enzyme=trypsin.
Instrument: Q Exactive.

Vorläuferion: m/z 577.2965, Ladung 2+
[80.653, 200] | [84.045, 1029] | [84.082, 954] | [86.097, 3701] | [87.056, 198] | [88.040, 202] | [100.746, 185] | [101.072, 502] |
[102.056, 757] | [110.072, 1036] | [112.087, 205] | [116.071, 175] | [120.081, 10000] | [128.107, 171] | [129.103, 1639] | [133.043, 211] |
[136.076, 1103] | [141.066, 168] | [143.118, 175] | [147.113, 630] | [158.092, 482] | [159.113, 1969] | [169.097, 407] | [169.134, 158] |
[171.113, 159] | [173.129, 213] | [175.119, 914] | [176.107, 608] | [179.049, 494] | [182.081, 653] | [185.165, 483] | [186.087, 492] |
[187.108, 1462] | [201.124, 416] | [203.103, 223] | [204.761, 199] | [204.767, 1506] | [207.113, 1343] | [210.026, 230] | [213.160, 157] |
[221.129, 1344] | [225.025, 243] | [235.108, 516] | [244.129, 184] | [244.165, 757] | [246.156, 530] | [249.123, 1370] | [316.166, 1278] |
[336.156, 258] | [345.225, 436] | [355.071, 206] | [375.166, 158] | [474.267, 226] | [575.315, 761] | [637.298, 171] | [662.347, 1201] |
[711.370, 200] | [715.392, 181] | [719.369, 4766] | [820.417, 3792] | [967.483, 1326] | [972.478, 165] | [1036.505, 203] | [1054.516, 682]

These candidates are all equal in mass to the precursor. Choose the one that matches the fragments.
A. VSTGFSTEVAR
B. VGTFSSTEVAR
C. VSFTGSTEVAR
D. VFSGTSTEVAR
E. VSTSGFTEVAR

Candidate C: VSFTGSTEVAR.

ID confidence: 99%
Labelled peaks: E-H2O immonium 84.05, E immonium 102.06, R-NH3 immonium 112.09, F immonium 120.08, int. VA-CO 143.12, y1-NH3 158.09, a2 159.11, b2-H2O 169.10, int. VA 171.11, y1 175.12, b2 187.11, int. SF-CO 207.11, int. FT-CO 221.13, int. SF 235.11, y2 246.16, int. FT 249.12, b3-H2O 316.17, int. SFT 336.16, y3 345.23, y4 474.27, y5 575.32, y6 662.35, y7 719.37, y8 820.42, y9 967.48, y10-H2O 1036.51, y10 1054.52